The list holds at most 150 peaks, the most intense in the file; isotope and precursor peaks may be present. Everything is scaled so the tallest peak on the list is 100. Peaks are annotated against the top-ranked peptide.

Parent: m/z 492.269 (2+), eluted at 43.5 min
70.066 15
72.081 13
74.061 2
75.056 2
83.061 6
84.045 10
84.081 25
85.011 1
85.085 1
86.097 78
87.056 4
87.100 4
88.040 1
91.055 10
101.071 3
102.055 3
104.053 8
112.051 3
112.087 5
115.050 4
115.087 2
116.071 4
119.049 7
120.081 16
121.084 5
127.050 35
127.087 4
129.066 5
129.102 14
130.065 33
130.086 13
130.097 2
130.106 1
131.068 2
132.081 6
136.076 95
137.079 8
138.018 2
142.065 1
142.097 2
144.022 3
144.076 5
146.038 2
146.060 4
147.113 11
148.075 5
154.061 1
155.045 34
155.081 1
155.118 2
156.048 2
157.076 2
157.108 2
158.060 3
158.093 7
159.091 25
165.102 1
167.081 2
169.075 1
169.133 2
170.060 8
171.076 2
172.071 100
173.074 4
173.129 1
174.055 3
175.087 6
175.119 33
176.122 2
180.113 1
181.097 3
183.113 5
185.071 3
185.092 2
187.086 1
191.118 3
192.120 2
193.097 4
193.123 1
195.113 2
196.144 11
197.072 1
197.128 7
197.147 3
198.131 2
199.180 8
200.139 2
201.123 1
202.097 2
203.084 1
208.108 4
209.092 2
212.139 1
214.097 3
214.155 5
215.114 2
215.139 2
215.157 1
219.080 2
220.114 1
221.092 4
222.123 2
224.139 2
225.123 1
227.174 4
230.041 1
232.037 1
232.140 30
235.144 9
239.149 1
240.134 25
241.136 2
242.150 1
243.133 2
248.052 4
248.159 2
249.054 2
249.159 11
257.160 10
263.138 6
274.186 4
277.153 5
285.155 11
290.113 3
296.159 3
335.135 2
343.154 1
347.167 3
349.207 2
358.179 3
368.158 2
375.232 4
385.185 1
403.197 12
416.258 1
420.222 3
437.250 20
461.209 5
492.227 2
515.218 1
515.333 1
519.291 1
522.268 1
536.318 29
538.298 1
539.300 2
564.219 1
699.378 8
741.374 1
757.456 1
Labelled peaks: y1 = 175.119, y2 = 274.186, y3 = 437.250, y4 = 536.318, y5 = 699.378, b2 = 172.071, b3 = 285.155, y1-H2O = 157.108, y1-NH3 = 158.093, y3-NH3 = 420.222, y4-NH3 = 519.291, b2-H2O = 154.061, b2-NH3 = 155.045, a2 = 144.076, a3 = 257.160, YV-CO internal = 235.144, LY-CO internal = 249.159, YV internal = 263.138, LY internal = 277.153, imm(V) = 72.081, imm(L/I) = 86.097, imm(N) = 87.056, imm(R-NH3) = 112.087, imm(Y) = 136.076, imm(L/I) iso1 = 87.100, imm(Y) iso1 = 137.079, b2-NH3 iso1 = 156.048, b2 iso1 = 173.074, y1 iso1 = 176.122
Call: GNLYVYVR, 99%
Modifications: none
Elemental formula: C46H70N12O12
Calculated mass: 982.5236 Da
Share of listed intensity explained: 48%
Bonds covered: 6 of 7
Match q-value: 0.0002
From protein: DinB family protein (BG04_5567, A0A0B6A7Q6)
Species: Priestia megaterium
Neutral mass: 982.523 Da

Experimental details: Organism of origin: Priestia megaterium NBRC 15308 = ATCC 14581. Sample details: strain: NBRC 15308 (ATCC 14581). Protein digestion was performed with trypsin. Spectra were acquired on Q Exactive.